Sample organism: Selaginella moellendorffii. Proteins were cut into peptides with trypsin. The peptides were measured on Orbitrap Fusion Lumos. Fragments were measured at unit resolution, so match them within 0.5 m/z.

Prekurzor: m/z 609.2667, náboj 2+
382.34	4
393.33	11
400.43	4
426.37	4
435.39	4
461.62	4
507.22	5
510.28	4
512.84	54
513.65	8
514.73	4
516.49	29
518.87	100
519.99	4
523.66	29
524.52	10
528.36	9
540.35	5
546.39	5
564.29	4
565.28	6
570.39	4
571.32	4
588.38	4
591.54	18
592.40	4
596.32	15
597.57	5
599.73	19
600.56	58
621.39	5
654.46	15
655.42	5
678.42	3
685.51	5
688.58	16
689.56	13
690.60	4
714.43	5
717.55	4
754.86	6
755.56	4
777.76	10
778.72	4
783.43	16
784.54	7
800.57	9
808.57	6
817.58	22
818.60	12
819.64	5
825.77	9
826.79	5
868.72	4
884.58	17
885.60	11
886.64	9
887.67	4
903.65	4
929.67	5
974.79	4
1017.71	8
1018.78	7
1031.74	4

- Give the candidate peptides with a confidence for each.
  ADFTENFSMR
Confidence: firm, 99%
Other candidates: none

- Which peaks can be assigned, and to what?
  y3 393.33, b4 435.39, y8 2+ 516.49, y4 540.35, b5-H2O 546.39, b5 564.29, precursor-H2O 2+ 600.56, y5 654.46, y5 M+1 655.42, b6 678.42, y6 783.43, y6 M+1 784.54, y7 884.58, y7 M+1 885.60

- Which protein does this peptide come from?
  Mitochondrial import receptor subunit TOM40-1 (SELMODRAFT_180110, D8QNZ8), residues 141 to 150.

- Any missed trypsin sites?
  None were missed.

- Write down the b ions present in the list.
  b4, b5 and b6.

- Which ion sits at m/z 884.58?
  The peak at m/z 884.58 belongs to y7, i.e. the last 7 residues (TENFSMR), charge 1+.